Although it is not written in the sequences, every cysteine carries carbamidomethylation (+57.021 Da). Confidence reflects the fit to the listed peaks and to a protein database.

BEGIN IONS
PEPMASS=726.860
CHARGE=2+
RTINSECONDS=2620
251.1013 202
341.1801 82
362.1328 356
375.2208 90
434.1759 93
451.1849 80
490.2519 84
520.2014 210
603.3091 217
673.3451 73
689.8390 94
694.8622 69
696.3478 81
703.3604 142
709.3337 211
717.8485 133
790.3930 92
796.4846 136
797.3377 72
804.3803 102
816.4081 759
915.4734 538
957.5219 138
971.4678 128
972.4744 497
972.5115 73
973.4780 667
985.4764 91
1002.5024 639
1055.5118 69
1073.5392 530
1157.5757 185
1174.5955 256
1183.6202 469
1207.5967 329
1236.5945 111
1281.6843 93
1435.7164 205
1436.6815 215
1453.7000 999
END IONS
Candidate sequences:
1. DYTASVNVNNDLK (90%)
Modified residues: none; Elemental formula: C61H97N17O24; Backbone bonds with an ion: 7 of 12; Precursor neutral mass: 1451.705 Da; Order taken from the database: D1-Y2, N7-V8, D11-K13
Ion assignments: 816.41: y7 | 1002.50: y9 | 915.47: y8 | 1073.54: y10 | 362.13: b3-H2O | 1174.60: y11 | 603.31: y5 | 520.20: b5-H2O | 251.10: a2 | 1157.58: y11-NH3 | 717.85: prec-H2O^2+ | 985.48: y9-NH3 | 375.22: y3 | 451.18: b4

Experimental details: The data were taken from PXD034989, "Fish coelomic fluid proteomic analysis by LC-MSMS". Peptides were produced with trypsin as the protease. The instrument was timsTOF Pro.